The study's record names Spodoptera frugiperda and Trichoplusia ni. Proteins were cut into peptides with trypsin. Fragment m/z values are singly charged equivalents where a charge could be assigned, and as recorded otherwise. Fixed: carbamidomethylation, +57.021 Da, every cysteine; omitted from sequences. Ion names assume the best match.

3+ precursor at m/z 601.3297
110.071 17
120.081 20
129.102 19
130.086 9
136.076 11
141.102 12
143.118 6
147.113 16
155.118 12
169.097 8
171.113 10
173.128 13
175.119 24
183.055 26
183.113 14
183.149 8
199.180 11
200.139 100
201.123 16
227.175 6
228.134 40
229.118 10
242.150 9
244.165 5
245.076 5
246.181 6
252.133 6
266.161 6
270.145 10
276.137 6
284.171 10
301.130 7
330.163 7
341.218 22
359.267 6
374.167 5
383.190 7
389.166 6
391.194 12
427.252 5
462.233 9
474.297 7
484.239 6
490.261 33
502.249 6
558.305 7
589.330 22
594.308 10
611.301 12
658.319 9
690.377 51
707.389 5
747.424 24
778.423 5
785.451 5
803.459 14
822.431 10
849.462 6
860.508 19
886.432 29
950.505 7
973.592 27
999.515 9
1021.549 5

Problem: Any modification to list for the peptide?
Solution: Yes. What should be reported: oxidation on M2.

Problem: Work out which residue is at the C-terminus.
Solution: Arginine (R)

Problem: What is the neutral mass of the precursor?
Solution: Result 1800.967 Da; calc: (m/z − 1.00728) × 3.

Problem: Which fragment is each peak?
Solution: 175.119 is y1+, 391.194 is y3+, 490.261 is y4+, 589.330 is y5+, 690.377 is y6+, 803.459 is y7+, 276.137 is b2+, 658.319 is b6+, 886.432 is b8+, 999.515 is b9+, 374.167 is y3-NH3+, 785.451 is y7-H2O+, 822.431 is b8-CH4SO+, 383.190 is int(PIGD), 611.301 is int(PIGDID)

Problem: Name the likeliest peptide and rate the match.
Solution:
- KM[Oxidation]PIGDIDLLTVVSER - near certain, 99%

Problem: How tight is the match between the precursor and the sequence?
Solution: The mass error is +1.0 ppm, as the calculated m/z is 601.3291.

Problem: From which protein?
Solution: Anillin isoform X1 (LOC118277085, A0A9R0EQY1, Spodoptera frugiperda), residues 1243 to 1258 (other genes whose proteins hold it: 1).